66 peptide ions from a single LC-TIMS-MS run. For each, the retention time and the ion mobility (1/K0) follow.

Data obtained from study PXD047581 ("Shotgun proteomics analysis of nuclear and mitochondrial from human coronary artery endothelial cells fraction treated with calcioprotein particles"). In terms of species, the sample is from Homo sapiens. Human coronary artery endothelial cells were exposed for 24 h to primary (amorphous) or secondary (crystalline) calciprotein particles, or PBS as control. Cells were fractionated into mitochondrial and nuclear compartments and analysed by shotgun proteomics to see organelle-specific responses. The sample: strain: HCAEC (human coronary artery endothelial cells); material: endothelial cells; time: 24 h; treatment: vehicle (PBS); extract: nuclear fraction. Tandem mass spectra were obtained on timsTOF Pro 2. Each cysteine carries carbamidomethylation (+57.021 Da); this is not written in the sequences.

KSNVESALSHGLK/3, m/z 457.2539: 11.4 min, 1/K0 0.795
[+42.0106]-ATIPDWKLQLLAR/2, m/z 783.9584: 46.3 min, 1/K0 1.103
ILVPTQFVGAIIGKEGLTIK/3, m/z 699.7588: 50.8 min, 1/K0 0.991
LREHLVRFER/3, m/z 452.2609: 10.2 min, 1/K0 0.790
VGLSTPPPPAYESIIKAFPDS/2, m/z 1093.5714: 47.9 min, 1/K0 1.231
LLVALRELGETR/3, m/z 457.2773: 30.0 min, 1/K0 0.774
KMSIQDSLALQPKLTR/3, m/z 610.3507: 26.8 min, 1/K0 0.925
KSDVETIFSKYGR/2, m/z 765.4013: 20.5 min, 1/K0 1.017
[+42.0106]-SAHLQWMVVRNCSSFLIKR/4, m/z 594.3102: 37.5 min, 1/K0 0.828
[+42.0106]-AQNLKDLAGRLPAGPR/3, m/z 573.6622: 33.0 min, 1/K0 0.861
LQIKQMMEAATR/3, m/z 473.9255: 24.8 min, 1/K0 0.781
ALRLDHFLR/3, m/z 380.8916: 23.0 min, 1/K0 0.737
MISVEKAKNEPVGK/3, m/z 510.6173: 9.9 min, 1/K0 0.798
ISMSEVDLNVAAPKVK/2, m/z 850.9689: 31.4 min, 1/K0 1.161
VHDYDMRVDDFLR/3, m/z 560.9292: 28.9 min, 1/K0 0.814
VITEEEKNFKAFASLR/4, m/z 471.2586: 27.1 min, 1/K0 0.829
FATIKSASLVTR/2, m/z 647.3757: 19.2 min, 1/K0 1.003
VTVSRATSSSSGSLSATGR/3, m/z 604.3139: 10.3 min, 1/K0 0.921
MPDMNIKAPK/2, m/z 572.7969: 16.8 min, 1/K0 0.907
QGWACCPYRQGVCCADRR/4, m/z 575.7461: 13.8 min, 1/K0 0.823
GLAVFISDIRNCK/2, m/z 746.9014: 32.5 min, 1/K0 1.043
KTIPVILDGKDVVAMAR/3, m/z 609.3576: 32.0 min, 1/K0 0.940
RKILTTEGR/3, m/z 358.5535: 7.0 min, 1/K0 0.717
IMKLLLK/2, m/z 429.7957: 20.6 min, 1/K0 0.792
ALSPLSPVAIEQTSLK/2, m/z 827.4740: 39.8 min, 1/K0 1.066
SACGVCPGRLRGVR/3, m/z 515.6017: 9.8 min, 1/K0 0.815
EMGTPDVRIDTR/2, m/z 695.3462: 18.2 min, 1/K0 0.991
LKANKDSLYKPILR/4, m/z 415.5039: 14.3 min, 1/K0 0.778
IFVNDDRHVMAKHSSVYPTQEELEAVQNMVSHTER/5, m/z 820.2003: 36.1 min, 1/K0 1.055
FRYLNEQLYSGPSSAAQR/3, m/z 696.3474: 25.1 min, 1/K0 0.867
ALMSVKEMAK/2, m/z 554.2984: 14.2 min, 1/K0 0.914
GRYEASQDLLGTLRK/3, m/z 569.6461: 20.6 min, 1/K0 0.879
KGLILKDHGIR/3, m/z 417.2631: 9.1 min, 1/K0 0.766
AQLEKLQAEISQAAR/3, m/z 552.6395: 26.1 min, 1/K0 0.840
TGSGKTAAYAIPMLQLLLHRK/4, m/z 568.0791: 41.7 min, 1/K0 0.847
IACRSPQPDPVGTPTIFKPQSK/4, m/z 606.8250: 22.8 min, 1/K0 0.920
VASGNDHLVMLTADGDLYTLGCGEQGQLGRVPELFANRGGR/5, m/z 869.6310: 45.4 min, 1/K0 1.084
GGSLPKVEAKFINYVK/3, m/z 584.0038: 28.3 min, 1/K0 0.893
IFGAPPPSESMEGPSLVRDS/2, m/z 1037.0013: 36.6 min, 1/K0 1.163
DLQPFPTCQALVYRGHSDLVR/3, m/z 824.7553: 34.3 min, 1/K0 0.941
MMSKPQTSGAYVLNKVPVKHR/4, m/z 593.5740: 15.9 min, 1/K0 0.903
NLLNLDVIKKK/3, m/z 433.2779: 24.4 min, 1/K0 0.715
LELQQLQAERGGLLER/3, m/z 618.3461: 31.0 min, 1/K0 0.877
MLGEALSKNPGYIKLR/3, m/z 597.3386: 26.3 min, 1/K0 0.915
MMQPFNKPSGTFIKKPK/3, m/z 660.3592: 17.7 min, 1/K0 0.974
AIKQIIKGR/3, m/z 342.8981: 7.8 min, 1/K0 0.714
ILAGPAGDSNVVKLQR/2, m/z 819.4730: 22.2 min, 1/K0 1.134
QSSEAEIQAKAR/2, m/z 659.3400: 7.9 min, 1/K0 0.994
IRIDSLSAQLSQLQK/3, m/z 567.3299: 34.8 min, 1/K0 0.846
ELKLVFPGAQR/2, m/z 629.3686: 28.7 min, 1/K0 0.944
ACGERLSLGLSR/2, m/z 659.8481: 17.4 min, 1/K0 0.958
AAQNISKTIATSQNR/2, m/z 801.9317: 9.8 min, 1/K0 1.016
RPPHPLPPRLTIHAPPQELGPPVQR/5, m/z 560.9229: 25.4 min, 1/K0 0.873
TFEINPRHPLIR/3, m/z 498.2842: 21.9 min, 1/K0 0.817
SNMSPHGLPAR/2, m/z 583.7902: 9.8 min, 1/K0 0.888
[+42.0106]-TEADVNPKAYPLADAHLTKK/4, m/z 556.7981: 23.6 min, 1/K0 0.869
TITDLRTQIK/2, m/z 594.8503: 16.4 min, 1/K0 0.943
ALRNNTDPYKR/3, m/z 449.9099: 7.2 min, 1/K0 0.781
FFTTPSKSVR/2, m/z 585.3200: 12.7 min, 1/K0 0.920
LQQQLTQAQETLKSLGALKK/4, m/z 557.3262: 32.4 min, 1/K0 0.820
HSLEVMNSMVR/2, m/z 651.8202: 19.1 min, 1/K0 0.966
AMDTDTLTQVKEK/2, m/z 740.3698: 14.6 min, 1/K0 1.027
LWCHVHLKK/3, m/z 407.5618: 8.9 min, 1/K0 0.698
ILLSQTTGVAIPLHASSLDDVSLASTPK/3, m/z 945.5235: 45.1 min, 1/K0 1.078
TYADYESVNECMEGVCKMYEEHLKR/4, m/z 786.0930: 35.9 min, 1/K0 0.957
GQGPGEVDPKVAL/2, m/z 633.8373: 24.5 min, 1/K0 0.919